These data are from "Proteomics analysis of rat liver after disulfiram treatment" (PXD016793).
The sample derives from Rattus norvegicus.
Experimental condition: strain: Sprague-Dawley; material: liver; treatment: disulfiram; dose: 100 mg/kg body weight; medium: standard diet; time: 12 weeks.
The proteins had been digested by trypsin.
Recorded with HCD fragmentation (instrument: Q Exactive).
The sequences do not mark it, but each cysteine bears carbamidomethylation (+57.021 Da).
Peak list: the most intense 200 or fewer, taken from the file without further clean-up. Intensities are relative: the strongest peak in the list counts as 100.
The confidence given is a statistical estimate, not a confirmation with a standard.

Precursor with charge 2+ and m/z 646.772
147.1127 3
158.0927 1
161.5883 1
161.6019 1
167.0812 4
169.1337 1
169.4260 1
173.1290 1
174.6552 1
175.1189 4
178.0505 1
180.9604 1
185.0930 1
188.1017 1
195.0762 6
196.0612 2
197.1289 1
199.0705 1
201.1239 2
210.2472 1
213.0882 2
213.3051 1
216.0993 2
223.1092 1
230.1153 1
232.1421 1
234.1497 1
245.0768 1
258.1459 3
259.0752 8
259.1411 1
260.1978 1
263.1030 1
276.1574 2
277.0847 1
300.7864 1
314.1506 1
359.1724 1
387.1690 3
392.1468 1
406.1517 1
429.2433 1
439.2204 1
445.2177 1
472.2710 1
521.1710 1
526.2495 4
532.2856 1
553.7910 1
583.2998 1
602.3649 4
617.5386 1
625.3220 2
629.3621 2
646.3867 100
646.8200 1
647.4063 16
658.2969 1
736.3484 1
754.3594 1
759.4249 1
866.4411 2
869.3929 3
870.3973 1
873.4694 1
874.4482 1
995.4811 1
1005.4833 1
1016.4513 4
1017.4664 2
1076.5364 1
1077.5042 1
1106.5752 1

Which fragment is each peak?
259.0752 is b2-H2O, 1016.4513 is y8, 526.2495 is y4, 147.1127 is y1, 869.3929 is y7, 258.1459 is y2-H2O, 213.0882 is b2-CH4SO, 276.1574 is y2, 625.3220 is y5, 736.3484 is y6-H2O, 392.1468 is internal FDE, 754.3594 is y6, 521.1710 is b4-H2O, 439.2204 is y3, 277.0847 is b2, 870.3973 is y7 iso1

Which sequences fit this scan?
{"EM[+15.9949]FDEVSYEK": 0.99}

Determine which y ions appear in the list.
y1, y2, y3, y4, y5, y6, y7 and y8.